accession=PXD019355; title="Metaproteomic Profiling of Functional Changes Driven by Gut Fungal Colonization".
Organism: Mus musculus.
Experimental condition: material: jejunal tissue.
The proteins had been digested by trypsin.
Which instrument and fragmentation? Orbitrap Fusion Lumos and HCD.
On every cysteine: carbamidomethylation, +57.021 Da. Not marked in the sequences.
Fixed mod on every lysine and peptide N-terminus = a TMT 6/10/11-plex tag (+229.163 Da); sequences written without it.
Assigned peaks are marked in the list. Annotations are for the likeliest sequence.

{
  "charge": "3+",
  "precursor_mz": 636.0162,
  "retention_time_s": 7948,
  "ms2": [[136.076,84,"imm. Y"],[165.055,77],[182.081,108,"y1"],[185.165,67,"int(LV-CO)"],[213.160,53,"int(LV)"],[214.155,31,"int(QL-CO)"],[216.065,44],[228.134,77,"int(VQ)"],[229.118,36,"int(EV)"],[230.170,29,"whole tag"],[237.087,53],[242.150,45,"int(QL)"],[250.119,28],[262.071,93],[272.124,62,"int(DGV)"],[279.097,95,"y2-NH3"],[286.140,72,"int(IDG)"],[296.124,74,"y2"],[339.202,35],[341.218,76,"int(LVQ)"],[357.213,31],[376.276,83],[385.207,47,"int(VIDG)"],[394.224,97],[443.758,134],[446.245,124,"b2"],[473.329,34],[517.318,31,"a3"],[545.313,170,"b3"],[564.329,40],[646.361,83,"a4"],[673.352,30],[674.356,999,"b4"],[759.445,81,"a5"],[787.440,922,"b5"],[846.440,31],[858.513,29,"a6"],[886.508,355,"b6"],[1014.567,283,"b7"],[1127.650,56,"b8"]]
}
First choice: SEVELVQLVIDGVNY, 0.50 / SEVELVQIVIDGVNY, 0.50